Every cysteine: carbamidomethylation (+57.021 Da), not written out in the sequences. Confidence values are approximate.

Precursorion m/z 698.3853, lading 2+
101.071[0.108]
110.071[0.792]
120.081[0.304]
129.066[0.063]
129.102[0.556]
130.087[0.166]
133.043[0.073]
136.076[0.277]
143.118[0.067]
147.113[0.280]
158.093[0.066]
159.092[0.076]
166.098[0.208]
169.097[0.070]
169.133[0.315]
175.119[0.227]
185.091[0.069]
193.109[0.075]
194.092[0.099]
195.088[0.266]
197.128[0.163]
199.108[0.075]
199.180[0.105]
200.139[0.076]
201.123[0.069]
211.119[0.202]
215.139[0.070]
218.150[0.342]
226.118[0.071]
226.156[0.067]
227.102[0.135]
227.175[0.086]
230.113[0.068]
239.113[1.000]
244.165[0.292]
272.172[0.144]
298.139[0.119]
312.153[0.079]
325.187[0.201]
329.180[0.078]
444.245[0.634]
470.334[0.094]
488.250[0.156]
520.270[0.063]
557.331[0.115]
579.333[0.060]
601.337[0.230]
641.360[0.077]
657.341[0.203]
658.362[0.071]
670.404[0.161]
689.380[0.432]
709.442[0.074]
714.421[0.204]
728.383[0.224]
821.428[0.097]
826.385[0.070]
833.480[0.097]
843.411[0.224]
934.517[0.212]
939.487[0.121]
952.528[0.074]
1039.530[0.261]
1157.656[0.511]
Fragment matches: y1 = 147.113 | y2 = 218.150 | y4 = 444.245 | y5 = 557.331 | y6 = 670.404 | y7 = 833.480 | y10 = 1157.656 | y10^2 = 579.333 | b2 = 239.113 | b8 = 952.528 | y1-18 = 129.102 | y1-17 = 130.087 | y2-18 = 200.139 | y2-17 = 201.123 | y3-18 = 329.180 | b7-18 = 821.428 | b8-18 = 934.517 | a2 = 211.119 | precursor-18^2 = 689.380 | internal-PV-28 = 169.133 | internal-PV = 197.128 | internal-TP = 199.108 | internal-LL-28 = 199.180 | internal-PE = 227.102 | internal-LL = 227.175 | internal-PEA = 298.139 | internal-PVQ = 325.187 | internal-PVQY = 488.250 | internal-PVQYL = 601.337 | internal-PVQYLL = 714.421 | Q immonium = 101.071 | H immonium = 110.071 | Y immonium = 136.076
Interpretation: HTPVQYLLPEAK
Certainty: near certain
Other contenders: none found
Modified residues: none; Elemental formula: C65H102N16O18; Calculated mass: 1394.7558 Da; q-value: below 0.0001; Neutral mass: 1394.756 Da

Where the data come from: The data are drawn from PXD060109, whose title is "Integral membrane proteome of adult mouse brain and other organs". The sample analysed here came from Mus musculus. The proteins were cleaved with trypsin.